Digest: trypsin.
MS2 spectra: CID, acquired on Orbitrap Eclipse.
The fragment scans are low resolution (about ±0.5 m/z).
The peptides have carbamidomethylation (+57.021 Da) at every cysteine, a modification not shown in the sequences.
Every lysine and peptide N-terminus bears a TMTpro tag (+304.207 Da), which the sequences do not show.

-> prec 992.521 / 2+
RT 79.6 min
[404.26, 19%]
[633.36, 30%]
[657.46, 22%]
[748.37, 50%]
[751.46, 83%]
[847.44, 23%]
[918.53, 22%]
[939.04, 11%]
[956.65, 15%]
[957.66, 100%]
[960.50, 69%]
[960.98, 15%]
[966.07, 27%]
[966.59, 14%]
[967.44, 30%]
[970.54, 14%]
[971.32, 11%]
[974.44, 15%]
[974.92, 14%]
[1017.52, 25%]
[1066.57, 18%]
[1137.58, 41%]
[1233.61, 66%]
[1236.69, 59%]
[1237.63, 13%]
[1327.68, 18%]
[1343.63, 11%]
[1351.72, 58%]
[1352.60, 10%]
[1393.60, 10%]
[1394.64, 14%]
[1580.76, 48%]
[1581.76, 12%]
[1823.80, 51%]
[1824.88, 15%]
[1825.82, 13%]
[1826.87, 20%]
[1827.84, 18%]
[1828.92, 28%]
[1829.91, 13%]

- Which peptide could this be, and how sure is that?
  VNDDVAVTDSLFTAGR
Match probability: 0.99

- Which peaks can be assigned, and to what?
  - y7, 751.46
- y9, 967.44
- y10, 1066.57
- y11, 1137.58
- y12, 1236.69
- y13, 1351.72
- y15, 1580.76
- b3, 633.36
- b4, 748.37
- b5, 847.44
- b6, 918.53
- b7, 1017.52
- b9, 1233.61
- y4 or b1, 404.26
- y12 iso1, 1237.63
- y13 iso1, 1352.60
- y15 iso1, 1581.76

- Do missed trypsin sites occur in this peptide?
  There are none.

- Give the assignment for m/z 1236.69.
  That's y12 at m/z 1236.69, in other words the last 12 residues (VAVTDSLFTAGR), charge 1+.